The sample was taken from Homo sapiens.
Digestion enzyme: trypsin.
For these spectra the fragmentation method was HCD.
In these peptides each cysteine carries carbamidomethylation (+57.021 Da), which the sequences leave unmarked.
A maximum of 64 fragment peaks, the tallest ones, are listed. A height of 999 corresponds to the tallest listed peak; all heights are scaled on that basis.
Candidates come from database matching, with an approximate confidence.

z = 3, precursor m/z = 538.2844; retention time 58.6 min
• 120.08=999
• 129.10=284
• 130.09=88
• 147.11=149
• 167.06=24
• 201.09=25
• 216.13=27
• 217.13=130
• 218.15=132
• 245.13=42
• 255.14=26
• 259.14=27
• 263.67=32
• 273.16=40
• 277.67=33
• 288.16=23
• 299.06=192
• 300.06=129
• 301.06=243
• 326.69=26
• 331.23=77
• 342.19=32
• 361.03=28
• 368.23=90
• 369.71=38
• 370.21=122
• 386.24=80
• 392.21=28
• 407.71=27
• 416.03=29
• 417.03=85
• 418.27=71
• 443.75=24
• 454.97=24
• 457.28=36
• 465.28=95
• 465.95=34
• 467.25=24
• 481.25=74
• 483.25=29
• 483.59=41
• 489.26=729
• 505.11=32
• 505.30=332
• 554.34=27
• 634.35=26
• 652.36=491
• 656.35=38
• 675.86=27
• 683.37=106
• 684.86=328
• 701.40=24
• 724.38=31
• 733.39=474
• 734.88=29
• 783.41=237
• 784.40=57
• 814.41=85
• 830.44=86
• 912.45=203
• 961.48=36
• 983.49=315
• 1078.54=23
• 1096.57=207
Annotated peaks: 147.11 (y1); 218.15 (y2); 331.23 (y3); 418.27 (y4); 505.30 (y5); 652.36 (y6); 326.69 (y6^2); 783.41 (y7); 392.21 (y7^2); 912.45 (y8); 983.49 (y9); 1096.57 (y10); 656.35 (y12^2); 684.86 (y13^2); 733.39 (y14^2); 489.26 (y14^3); 245.13 (b2); 259.14 (b5^2); 701.40 (b7); 830.44 (b8); 961.48 (b9); 481.25 (b9^2); 129.10 (y1-H2O); 130.09 (y1-NH3); 634.35 (y6-H2O); 1078.54 (y10-H2O); 675.86 (y13-H2O^2); 724.38 (y14-H2O^2); 683.37 (b7-H2O); 217.13 (a2); 201.09 (internal AE); 216.13 (internal SK); 255.14 (internal GSK-H2O); 273.16 (internal GSK); 288.16 (internal SSL); 370.21 (internal PGSK); 386.24 (internal GSKL); 120.08 (imm F)
Interpretation: FPGSKLAEMFSSLAK, very strong
Modifications: none; Precursor mass error: -1.0 ppm; Stretches of unproven order: S4-K5